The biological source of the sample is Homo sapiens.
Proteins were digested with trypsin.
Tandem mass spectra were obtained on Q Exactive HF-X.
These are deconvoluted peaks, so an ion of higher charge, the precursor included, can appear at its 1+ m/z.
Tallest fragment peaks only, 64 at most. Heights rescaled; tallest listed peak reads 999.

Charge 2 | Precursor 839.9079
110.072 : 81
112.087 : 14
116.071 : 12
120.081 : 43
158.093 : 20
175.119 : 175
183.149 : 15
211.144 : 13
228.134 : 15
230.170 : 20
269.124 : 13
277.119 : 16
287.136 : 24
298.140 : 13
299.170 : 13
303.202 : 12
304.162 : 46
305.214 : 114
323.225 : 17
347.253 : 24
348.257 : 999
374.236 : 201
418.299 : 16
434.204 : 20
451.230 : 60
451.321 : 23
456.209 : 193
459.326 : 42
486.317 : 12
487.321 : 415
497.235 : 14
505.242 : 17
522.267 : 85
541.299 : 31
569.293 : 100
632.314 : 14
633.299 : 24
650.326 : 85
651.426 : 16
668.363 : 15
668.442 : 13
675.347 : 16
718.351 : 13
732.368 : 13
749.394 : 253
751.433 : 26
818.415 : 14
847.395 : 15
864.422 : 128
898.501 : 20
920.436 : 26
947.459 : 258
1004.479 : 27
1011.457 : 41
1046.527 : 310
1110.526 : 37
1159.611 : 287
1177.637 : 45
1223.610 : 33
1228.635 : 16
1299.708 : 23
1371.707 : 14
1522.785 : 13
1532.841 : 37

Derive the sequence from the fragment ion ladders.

Precursor at m/z 839.9079 and 2+, hence neutral mass 1677.801 Da.

y series | from C-terminus | start H2O + H+ (19.018):
y1 175.119: +156.101 = R
y2 304.162: +129.043 = E
y3 451.230: +147.068 = F
y4 522.267: +71.037 = A
y5 650.326: +128.059 = Q
y6 749.394: +99.068 = V
y7 864.422: +115.028 = D
y8 1011.457: +147.035 = M(+15.99)
y9 1110.526: +99.069 = V
y10 1223.610: +113.084 = L/I
Remainder from the last y ion to MH+: 455.20 = C(+47.98) with the terminal +304.21

b-ion ladder, read starting at the N-terminus, from a single proton (1.007):
b1 456.209: +455.202 = C(+47.98) with the terminal +304.21
b2 569.293: +113.084 = L/I
b3 668.363: +99.070 = V

Peptide match (+304.21)-C(+47.98)LVM(+15.99)DVQAFER; calc. mass 1677.803 Da. The mass differences alone cannot distinguish L from I.

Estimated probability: 90%
Identified fragments: 112.09: imm. R-NH3, 120.08: imm. F, 158.09: y1-NH3, 175.12: y1, 287.14: y2-NH3, 299.17: int. VQA, 304.16: y2, 305.21: tag ion, 434.20: y3-NH3, 451.23: y3, 456.21: b1, 505.24: y4-NH3, 522.27: y4, 541.30: a2, 569.29: b2, 632.31: y5-H2O, 633.30: y5-NH3, 650.33: y5, 668.36: b3, 732.37: y6-NH3, 749.39: y6, 847.40: y7-NH3, 864.42: y7, 947.46: y8-CH4SO, 1011.46: y8, 1046.53: y9-CH4SO, 1110.53: y9, 1159.61: y10-CH4SO, 1223.61: y10